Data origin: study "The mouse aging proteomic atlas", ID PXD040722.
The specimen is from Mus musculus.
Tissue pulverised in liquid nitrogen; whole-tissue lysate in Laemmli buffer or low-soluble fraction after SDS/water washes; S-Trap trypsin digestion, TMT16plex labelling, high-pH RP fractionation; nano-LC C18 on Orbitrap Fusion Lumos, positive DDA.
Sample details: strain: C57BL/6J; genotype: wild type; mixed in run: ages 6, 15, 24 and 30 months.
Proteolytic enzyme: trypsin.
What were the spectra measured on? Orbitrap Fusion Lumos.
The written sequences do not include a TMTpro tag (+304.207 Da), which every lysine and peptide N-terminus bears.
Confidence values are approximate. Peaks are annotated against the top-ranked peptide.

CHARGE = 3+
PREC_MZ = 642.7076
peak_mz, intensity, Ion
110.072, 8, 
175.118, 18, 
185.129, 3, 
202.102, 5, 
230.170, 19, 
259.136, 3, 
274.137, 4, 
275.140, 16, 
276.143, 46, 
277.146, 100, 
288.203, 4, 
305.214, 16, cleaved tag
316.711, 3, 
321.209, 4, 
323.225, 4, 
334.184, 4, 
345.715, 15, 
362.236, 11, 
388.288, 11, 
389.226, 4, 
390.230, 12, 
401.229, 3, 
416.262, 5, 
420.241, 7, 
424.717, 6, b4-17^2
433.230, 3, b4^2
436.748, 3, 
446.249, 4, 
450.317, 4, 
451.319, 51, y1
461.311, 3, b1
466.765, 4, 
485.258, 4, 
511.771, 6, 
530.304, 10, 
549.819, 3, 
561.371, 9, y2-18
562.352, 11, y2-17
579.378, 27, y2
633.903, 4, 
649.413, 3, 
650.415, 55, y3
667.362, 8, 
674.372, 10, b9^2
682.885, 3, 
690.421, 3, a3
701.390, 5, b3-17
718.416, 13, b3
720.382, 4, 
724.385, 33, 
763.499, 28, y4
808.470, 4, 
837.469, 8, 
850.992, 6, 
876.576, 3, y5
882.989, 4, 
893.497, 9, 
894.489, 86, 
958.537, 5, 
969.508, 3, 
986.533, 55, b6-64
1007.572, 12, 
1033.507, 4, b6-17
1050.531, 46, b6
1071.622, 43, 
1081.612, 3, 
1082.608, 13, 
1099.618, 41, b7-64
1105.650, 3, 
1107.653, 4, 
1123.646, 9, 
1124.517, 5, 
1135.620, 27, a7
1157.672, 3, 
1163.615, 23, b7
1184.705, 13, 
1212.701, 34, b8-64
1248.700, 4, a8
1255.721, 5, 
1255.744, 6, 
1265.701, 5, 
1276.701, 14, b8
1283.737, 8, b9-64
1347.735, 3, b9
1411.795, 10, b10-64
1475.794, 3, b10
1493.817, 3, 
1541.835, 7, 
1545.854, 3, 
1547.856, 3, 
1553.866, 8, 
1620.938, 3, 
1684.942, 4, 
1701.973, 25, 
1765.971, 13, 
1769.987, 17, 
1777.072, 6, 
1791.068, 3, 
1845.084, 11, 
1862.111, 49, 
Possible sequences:
1. RQEM(ox)ANILAQK, secure
Mass error: -0.2 ppm | Share of listed intensity explained: 39% | Cleavages seen: 8 of 10 | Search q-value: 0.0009 | Protein's organism: Mus musculus